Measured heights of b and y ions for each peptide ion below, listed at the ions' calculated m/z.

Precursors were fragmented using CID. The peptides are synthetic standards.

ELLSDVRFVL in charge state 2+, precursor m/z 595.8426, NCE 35
231.170 ... 40 y2+
243.134 ... 90 b2+
356.218 ... 90 b3+
374.721 ... 20 y6++
378.239 ... 50 y3+
418.237 ... 10 y7++
443.250 ... 30 b4+
474.779 ... 140 y8++
480.761 ... 130 b8++
530.295 ... 1000 b9++
531.321 ... 760 y9++
534.340 ... 210 y4+
558.277 ... 50 b5+
633.408 ... 80 y5+
657.345 ... 40 b6+
748.435 ... 140 y6+
813.446 ... 60 b7+
835.467 ... 320 y7+
948.551 ... 170 y8+
960.515 ... 140 b8+
1059.583 ... 110 b9+
1061.635 ... 10 y9+

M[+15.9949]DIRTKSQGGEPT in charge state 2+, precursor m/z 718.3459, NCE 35
217.118 ... 140 y2+
263.070 ... 23 b2+
376.154 ... 35 b3+
460.204 ... 23 y5+
532.255 ... 81 b4+
545.769 ... 12 b10++
587.315 ... 1000 y11++
588.262 ... 523 y6+
610.290 ... 686 b11++
633.302 ... 35 b5+
644.828 ... 12 y12++
658.817 ... 163 b12++
675.294 ... 47 y7+
761.397 ... 128 b6+
803.389 ... 12 y8+
848.429 ... 35 b7+
904.437 ... 35 y9+
976.488 ... 105 b8+
1033.510 ... 23 b9+
1060.538 ... 35 y10+
1090.531 ... 35 b10+
1219.574 ... 430 b11+

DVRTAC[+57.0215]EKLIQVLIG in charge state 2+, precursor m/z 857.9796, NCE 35
371.204 ... 70 b3+
472.251 ... 30 b4+
480.732 ... 20 b8++
529.334 ... 20 y5+
537.274 ... 50 b9++
543.289 ... 80 b5+
586.839 ... 40 y10++
593.816 ... 60 b10++
642.419 ... 50 y6+
657.845 ... 70 b11++
703.319 ... 100 b6+
707.380 ... 250 b12++
750.932 ... 40 y13++
755.503 ... 180 y7+
763.922 ... 740 b13++
800.466 ... 410 y14++
820.464 ... 1000 b14++
832.362 ... 220 b7+
883.598 ... 20 y8+
960.457 ... 120 b8+
1073.541 ... 130 b9+
1172.671 ... 20 y10+
1186.625 ... 200 b10+
1314.683 ... 50 b11+
1413.752 ... 20 b12+

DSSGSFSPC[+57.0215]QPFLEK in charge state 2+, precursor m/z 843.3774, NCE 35
276.155 ... 20 y2+
389.239 ... 40 y3+
434.152 ... 30 b5+
509.755 ... 30 y8++
536.308 ... 20 y4+
553.271 ... 20 y9++
581.220 ... 80 b6+
626.805 ... 10 y10++
633.361 ... 450 y5+
668.252 ... 240 b7+
670.321 ... 10 y11++
698.832 ... 60 y12++
742.348 ... 110 y13++
761.419 ... 40 y6+
785.864 ... 20 y14++
921.450 ... 20 y7+
925.336 ... 20 b9+
1018.503 ... 1000 y8+
1053.394 ... 200 b10+
1105.535 ... 570 y9+
1252.603 ... 140 y10+
1297.515 ... 30 b12+
1339.635 ... 30 y11+
1396.657 ... 10 y12+
1410.599 ... 70 b13+
1539.642 ... 70 b14+

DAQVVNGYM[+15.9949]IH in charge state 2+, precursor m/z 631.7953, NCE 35
187.071 ... 20 b2+
269.161 ... 40 y2+
315.130 ... 310 b3+
414.198 ... 530 b4+
416.196 ... 210 y3+
425.200 ... 20 y7++
513.267 ... 550 b5+
538.763 ... 370 y9++
574.282 ... 70 y10++
579.260 ... 220 y4+
636.281 ... 230 y5+
684.331 ... 80 b7+
750.324 ... 1000 y6+
847.394 ... 140 b8+
849.392 ... 900 y7+
948.461 ... 360 y8+
994.430 ... 40 b9+
1107.514 ... 110 b10+